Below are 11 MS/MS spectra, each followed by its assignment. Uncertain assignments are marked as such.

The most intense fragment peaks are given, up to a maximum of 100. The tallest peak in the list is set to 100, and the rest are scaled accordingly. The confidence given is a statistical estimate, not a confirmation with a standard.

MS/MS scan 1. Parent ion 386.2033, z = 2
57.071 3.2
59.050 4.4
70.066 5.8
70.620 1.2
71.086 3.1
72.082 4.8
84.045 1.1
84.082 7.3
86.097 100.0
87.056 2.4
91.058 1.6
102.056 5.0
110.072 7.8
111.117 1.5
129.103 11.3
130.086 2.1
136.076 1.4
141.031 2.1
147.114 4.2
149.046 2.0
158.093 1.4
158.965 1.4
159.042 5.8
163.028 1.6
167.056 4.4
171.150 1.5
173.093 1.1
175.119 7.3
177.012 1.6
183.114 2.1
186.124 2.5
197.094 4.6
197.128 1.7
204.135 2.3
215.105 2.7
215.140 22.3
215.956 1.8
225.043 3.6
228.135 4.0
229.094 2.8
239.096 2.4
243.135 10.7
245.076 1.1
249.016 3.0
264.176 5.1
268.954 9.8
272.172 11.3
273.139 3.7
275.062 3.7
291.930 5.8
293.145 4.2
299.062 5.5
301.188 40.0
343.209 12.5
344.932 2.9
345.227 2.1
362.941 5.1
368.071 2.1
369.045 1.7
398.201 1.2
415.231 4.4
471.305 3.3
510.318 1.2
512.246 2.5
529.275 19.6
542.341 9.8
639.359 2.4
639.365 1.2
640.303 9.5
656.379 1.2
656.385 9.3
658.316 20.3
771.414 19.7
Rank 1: LENNPGK
ID confidence: 95%
Elemental formula: C32H54N10O12
Fragment annotation:
147.114	y1 +K
204.135	y2 +G
301.188	y3 +P
415.231	y4 +N
529.275	y5 +N
658.316	y6 +E
243.135	b2 +LE
129.103	y1-H2O
130.086	y1-NH3
186.124	y2-H2O
398.201	y4-NH3
512.246	y5-NH3
640.303	y6-H2O
215.140	a2
229.094	internal-NN
70.066	imm(P)
84.045	imm(E-H2O)
84.082	imm(K-NH3)
86.097	imm(L/I)
87.056	imm(N)
102.056	imm(E)

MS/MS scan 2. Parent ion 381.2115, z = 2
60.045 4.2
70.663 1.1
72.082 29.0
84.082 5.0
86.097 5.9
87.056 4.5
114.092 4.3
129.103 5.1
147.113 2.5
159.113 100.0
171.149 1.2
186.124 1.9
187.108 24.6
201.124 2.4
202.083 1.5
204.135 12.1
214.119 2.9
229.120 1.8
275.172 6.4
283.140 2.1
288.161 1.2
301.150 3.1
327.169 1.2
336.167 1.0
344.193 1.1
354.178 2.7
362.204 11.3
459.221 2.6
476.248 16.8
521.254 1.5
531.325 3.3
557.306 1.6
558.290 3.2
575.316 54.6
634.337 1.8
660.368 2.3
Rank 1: SVVNSAGK
ID confidence: 98%
Elemental formula: C31H56N10O12
Fragment annotation:
147.113	y1 +K
204.135	y2 +G
275.172	y3 +A
362.204	y4 +S
476.248	y5 +N
575.316	y6 +V
288.161	y6++
187.108	b2 +SV
558.290	b6
129.103	y1-H2O
186.124	y2-H2O
344.193	y4-H2O
459.221	y5-NH3
557.306	y6-H2O
60.045	a1
159.113	a2
202.083	internal-NS
214.119	internal-VN
283.140	internal-VNS-H2O
301.150	internal-VNS
72.082	imm(V)
84.082	imm(K-NH3)
87.056	imm(N)

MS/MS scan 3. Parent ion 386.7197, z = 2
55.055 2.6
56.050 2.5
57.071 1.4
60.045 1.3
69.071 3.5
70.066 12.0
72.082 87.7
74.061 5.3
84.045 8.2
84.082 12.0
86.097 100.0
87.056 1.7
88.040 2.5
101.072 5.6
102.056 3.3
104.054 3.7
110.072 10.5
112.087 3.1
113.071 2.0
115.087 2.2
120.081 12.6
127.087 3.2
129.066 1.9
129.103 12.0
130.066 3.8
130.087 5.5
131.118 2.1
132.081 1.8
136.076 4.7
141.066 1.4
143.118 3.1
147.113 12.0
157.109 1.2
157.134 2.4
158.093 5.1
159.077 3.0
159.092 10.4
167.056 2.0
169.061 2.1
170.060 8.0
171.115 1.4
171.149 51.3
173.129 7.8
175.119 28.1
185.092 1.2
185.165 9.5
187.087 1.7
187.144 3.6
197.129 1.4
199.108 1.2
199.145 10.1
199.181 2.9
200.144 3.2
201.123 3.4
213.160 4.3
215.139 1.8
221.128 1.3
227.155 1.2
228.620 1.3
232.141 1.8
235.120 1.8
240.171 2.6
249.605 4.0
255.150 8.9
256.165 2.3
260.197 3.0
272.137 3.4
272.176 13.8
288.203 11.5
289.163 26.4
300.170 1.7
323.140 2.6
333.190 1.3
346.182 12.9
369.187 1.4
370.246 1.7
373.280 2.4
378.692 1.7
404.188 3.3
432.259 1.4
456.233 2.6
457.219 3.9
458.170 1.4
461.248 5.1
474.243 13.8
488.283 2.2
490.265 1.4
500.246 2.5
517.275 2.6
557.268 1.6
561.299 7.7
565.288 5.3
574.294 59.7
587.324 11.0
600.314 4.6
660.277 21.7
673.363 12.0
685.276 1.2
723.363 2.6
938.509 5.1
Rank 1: no reliable match

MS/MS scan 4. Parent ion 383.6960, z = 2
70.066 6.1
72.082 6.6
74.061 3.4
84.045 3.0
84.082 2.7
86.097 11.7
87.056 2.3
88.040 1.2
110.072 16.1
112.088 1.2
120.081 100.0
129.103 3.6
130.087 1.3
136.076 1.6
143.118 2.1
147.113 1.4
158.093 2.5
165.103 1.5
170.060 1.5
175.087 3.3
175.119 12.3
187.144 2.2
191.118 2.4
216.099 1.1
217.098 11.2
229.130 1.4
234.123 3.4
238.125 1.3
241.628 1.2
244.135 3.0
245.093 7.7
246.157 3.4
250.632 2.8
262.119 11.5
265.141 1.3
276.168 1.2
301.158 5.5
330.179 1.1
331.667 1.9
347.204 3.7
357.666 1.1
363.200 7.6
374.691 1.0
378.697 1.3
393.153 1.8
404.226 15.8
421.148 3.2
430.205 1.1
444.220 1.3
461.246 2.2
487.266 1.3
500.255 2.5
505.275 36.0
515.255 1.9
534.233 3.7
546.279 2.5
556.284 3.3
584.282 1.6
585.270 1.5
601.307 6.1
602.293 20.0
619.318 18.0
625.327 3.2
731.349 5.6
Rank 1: FNTGTAR
ID confidence: 98%
Elemental formula: C32H51N11O11
Fragment annotation:
175.119	y1 +R
246.157	y2 +A
347.204	y3 +T
404.226	y4 +G
505.275	y5 +T
619.318	y6 +N
262.119	b2 +FN
158.093	y1-NH3
229.130	y2-NH3
330.179	y3-NH3
487.266	y5-H2O
244.135	y5-H2O++
601.307	y6-H2O
602.293	y6-NH3
301.158	y6-H2O++
245.093	b2-NH3
234.123	a2
374.691	p-H2O++
216.099	internal-NT
74.061	imm(T)
87.056	imm(N)
112.088	imm(R-NH3)
120.081	imm(F)

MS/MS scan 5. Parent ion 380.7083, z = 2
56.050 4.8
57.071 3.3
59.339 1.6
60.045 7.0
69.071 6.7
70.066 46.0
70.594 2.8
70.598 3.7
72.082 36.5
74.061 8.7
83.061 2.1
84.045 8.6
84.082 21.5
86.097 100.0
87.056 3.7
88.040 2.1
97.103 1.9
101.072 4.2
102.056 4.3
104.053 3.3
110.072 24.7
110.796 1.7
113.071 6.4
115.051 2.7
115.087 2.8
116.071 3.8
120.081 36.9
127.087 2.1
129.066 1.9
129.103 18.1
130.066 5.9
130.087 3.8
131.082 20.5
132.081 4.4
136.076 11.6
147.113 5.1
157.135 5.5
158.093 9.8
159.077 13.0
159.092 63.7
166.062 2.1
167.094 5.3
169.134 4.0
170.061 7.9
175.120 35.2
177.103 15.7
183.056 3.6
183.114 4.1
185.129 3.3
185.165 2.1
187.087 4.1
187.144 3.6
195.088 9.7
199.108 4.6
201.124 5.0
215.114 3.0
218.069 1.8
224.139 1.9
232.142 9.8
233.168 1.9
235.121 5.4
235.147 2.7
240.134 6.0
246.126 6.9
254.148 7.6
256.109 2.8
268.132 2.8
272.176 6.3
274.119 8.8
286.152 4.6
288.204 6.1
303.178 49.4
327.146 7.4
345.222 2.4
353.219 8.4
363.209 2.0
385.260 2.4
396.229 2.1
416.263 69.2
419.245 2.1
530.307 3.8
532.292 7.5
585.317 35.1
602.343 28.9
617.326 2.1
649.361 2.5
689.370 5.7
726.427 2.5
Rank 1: ASWLAGR
ID confidence: 95%
Elemental formula: C34H53N11O9
Fragment annotation:
175.120	y1 +R
232.142	y2 +G
303.178	y3 +A
416.263	y4 +L
602.343	y5 +W
689.370	y6 +S
159.077	b2 +AS
158.093	y1-NH3
215.114	y2-NH3
286.152	y3-NH3
585.317	y5-NH3
327.146	b3-H2O
131.082	a2
101.072	internal-AG-CO
129.066	internal-AG
157.135	internal-LA-CO
185.129	internal-LA
246.126	internal-SW-CO
256.109	internal-SW-H2O
274.119	internal-SW
60.045	imm(S)
86.097	imm(L/I)
159.092	imm(W)

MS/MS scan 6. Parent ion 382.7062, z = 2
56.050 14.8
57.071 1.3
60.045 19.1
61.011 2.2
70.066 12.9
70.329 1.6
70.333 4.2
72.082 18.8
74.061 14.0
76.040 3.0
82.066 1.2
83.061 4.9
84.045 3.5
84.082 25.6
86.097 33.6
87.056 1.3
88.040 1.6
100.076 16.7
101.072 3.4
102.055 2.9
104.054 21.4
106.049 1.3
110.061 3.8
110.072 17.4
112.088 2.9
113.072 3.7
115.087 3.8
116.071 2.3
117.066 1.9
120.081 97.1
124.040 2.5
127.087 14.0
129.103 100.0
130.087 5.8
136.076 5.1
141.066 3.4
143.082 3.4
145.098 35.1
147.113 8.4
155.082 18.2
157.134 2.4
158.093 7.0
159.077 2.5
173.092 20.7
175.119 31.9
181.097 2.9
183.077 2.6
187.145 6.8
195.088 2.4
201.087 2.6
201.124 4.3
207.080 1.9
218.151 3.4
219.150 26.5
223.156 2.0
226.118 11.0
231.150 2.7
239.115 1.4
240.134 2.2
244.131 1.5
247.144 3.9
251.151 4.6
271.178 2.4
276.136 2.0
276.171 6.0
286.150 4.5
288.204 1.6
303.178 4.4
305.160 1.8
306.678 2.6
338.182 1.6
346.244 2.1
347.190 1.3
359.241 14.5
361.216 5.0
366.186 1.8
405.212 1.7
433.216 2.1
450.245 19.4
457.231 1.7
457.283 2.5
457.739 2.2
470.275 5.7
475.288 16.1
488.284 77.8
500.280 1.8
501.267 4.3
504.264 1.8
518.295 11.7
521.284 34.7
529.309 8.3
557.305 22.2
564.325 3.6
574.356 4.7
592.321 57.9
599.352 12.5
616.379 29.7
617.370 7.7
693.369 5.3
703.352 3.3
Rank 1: ATAAFQR
ID confidence: 95%
Elemental formula: C33H53N11O10
Fragment annotation:
175.119	y1 +R
303.178	y2 +Q
450.245	y3 +F
521.284	y4 +A
592.321	y5 +A
693.369	y6 +T
347.190	y6++
173.092	b2 +AT
244.131	b3 +A
158.093	y1-NH3
286.150	y2-NH3
433.216	y3-NH3
338.182	y6-H2O++
155.082	b2-H2O
226.118	b3-H2O
145.098	a2
74.061	imm(T)
84.045	imm(Q-NH3)
101.072	imm(Q)
112.088	imm(R-NH3)
120.081	imm(F)

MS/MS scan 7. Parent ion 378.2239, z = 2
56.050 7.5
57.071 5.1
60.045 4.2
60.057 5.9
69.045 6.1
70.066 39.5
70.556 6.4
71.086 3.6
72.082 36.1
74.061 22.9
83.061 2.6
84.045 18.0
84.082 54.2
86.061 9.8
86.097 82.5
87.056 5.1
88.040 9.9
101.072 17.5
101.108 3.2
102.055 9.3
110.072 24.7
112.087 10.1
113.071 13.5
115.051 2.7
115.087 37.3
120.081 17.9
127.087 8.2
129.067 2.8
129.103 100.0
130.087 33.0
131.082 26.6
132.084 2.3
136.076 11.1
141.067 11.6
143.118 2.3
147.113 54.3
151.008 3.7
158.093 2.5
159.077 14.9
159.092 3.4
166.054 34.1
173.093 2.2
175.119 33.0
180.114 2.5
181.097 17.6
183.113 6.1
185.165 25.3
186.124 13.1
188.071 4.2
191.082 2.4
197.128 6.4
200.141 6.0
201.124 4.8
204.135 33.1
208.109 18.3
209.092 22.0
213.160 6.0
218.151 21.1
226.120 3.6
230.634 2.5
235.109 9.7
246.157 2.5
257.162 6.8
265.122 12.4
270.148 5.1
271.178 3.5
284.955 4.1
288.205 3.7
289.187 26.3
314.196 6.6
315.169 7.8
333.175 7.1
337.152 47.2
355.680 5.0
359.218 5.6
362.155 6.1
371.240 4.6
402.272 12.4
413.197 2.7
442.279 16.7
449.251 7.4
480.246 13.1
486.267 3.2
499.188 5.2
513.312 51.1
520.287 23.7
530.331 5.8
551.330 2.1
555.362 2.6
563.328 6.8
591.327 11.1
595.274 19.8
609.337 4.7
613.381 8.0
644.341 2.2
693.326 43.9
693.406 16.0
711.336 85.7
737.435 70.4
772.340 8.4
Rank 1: QPQLAAK
ID confidence: 95%
Elemental formula: C33H58N10O10
Fragment annotation:
147.113	y1 +K
218.151	y2 +A
289.187	y3 +A
402.272	y4 +L
530.331	y5 +Q
314.196	y6++ +P
226.120	b2 +QP
609.337	b6
129.103	y1-H2O
130.087	y1-NH3
200.141	y2-H2O
201.124	y2-NH3
271.178	y3-H2O
208.109	b2-H2O
209.092	b2-NH3
337.152	b3-NH3
449.251	b4-H2O
520.287	b5-H2O
591.327	b6-H2O
101.072	a1
70.066	imm(P)
84.045	imm(Q-NH3)
84.082	imm(K-NH3)
86.097	imm(L/I)
101.108	imm(K)

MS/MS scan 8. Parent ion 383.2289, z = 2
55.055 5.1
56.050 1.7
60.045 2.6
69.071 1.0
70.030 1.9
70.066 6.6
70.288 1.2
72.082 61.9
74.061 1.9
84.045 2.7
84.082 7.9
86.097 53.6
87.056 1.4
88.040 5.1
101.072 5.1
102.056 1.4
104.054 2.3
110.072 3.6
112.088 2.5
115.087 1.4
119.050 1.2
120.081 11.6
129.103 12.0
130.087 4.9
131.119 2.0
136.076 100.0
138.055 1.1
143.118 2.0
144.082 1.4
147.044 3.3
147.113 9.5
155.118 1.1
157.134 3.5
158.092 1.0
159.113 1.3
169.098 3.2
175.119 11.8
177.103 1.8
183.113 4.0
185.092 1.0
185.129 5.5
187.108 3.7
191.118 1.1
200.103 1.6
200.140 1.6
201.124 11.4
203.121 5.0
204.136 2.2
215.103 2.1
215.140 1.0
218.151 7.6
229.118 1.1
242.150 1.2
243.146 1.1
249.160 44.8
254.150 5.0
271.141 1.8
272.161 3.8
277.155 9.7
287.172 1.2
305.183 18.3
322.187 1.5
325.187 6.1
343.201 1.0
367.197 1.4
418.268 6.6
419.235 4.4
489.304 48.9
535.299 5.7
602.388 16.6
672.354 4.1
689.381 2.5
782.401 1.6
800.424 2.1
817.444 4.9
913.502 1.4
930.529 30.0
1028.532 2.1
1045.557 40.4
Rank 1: YLALSAK
ID confidence: 95%
Elemental formula: C36H60N8O10
Fragment annotation:
147.113	y1 +K
218.151	y2 +A
305.183	y3 +S
418.268	y4 +L
489.304	y5 +A
602.388	y6 +L
277.155	b2 +YL
129.103	y1-H2O
130.087	y1-NH3
200.140	y2-H2O
201.124	y2-NH3
287.172	y3-H2O
249.160	a2
157.134	internal-LA-CO
185.129	internal-LA
254.150	internal-ALS-H2O
272.161	internal-ALS
343.201	internal-ALSA
60.045	imm(S)
84.082	imm(K-NH3)
86.097	imm(L/I)
136.076	imm(Y)

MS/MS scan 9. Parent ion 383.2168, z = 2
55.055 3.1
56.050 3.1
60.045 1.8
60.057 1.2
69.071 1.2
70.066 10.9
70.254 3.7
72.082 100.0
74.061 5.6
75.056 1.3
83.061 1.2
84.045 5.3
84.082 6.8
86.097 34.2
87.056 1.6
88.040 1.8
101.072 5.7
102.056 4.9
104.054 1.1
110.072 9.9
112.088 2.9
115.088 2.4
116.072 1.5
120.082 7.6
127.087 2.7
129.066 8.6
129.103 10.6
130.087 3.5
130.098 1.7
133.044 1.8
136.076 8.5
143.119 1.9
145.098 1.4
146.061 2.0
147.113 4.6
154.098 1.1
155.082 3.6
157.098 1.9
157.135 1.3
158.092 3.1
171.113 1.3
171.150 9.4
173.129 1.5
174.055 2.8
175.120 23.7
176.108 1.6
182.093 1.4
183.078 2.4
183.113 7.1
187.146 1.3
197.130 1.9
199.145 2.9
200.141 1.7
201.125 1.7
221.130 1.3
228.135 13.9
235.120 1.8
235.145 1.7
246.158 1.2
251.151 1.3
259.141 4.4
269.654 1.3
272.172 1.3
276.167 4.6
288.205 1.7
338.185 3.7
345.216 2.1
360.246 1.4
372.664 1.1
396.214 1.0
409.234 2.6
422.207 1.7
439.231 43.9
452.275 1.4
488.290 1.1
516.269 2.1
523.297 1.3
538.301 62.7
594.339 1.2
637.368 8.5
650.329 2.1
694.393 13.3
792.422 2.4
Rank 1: AGVVYTR
ID confidence: 95%
Elemental formula: C34H56N10O10
Fragment annotation:
175.120	y1 +R
276.167	y2 +T
439.231	y3 +Y
538.301	y4 +V
269.654	y4++
637.368	y5 +V
694.393	y6 +G
129.066	b2 +AG
228.135	b3 +V
158.092	y1-NH3
259.141	y2-NH3
422.207	y3-NH3
101.072	a2
200.141	a3
129.103	internal-GV-CO
157.098	internal-GV
171.150	internal-VV-CO
199.145	internal-VV
72.082	imm(V)
74.061	imm(T)
112.088	imm(R-NH3)
136.076	imm(Y)

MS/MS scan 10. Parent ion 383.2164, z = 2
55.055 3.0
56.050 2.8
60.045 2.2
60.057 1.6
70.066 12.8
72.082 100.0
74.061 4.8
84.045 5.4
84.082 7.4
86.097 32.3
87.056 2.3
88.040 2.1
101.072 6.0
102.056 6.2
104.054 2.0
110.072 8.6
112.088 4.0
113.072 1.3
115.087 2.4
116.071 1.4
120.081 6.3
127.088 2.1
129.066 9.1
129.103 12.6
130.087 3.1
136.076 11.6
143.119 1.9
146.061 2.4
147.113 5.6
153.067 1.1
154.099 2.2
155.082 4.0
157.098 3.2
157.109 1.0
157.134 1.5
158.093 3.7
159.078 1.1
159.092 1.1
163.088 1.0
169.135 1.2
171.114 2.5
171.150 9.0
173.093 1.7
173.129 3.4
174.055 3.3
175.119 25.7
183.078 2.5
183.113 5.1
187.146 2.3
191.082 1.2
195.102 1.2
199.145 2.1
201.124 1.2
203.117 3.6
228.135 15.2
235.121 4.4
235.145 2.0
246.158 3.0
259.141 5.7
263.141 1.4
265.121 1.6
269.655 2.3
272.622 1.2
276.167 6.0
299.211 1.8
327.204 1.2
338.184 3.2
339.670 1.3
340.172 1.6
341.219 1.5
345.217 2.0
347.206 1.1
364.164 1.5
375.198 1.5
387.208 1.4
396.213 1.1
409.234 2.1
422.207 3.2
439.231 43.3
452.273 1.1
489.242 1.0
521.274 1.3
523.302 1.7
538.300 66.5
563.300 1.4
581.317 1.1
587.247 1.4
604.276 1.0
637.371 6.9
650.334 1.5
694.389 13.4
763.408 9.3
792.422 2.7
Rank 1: AGVVYTR
ID confidence: 95%
Elemental formula: C34H56N10O10
Fragment annotation:
175.119	y1 +R
276.167	y2 +T
439.231	y3 +Y
538.300	y4 +V
269.655	y4++
637.371	y5 +V
694.389	y6 +G
129.066	b2 +AG
228.135	b3 +V
327.204	b4 +V
157.109	y1-H2O
158.093	y1-NH3
259.141	y2-NH3
422.207	y3-NH3
521.274	y4-NH3
101.072	a2
299.211	a4
129.103	internal-GV-CO
157.098	internal-GV
171.150	internal-VV-CO
199.145	internal-VV
235.145	internal-VY-CO
263.141	internal-VY
265.121	internal-YT
72.082	imm(V)
74.061	imm(T)
112.088	imm(R-NH3)
136.076	imm(Y)

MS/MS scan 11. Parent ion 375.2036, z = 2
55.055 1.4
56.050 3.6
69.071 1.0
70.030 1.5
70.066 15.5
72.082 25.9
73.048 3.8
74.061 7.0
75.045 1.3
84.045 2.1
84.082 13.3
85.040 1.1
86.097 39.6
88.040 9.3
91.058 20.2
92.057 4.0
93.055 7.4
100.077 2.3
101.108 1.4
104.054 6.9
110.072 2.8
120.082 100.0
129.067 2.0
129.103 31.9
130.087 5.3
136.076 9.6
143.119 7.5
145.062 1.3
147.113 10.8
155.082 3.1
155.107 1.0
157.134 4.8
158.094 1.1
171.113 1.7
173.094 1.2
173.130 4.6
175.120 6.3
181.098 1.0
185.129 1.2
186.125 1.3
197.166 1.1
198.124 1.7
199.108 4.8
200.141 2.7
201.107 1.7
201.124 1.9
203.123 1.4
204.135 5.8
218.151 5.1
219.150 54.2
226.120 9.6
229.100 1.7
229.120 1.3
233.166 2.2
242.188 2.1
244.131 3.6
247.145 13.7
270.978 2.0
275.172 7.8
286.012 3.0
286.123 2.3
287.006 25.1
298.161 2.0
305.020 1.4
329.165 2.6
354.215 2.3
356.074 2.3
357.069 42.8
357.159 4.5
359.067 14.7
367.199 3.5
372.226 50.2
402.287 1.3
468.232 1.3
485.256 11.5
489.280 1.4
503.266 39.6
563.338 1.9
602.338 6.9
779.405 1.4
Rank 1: FVMPGAK
ID confidence: 95%
Elemental formula: C35H56N8O8S
Fragment annotation:
147.113	y1 +K
218.151	y2 +A
275.172	y3 +G
372.226	y4 +P
503.266	y5 +M
602.338	y6 +V
247.145	b2 +FV
129.103	y1-H2O
130.087	y1-NH3
200.141	y2-H2O
201.124	y2-NH3
354.215	y4-H2O
219.150	a2
129.067	internal-GA
155.082	internal-PG
201.107	internal-MP-CO
226.120	internal-PGA
229.100	internal-MP
286.123	internal-MPG
357.159	internal-MPGA
70.066	imm(P)
72.082	imm(V)
84.082	imm(K-NH3)
101.108	imm(K)
104.054	imm(M)
120.082	imm(F)

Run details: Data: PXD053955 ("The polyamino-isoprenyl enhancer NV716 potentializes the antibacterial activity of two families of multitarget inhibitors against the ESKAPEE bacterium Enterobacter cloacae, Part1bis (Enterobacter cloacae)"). The sample was prepared from Enterobacter cloacae. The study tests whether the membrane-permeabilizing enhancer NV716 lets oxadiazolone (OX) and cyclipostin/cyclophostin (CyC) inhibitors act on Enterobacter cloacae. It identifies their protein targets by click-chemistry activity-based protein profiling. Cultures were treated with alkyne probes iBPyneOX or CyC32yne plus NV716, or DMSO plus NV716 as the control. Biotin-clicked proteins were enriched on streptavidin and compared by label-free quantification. Sample conditions: strain: ATCC 23355; material: cell lysate; extract: streptavidin enrichment of click-labelled proteins. The peptides come from proteins digested with trypsin. Spectrometer: Q Exactive Plus. Peaks come from MaxQuant's processed lists, in which most multiply charged fragments are given as 1+.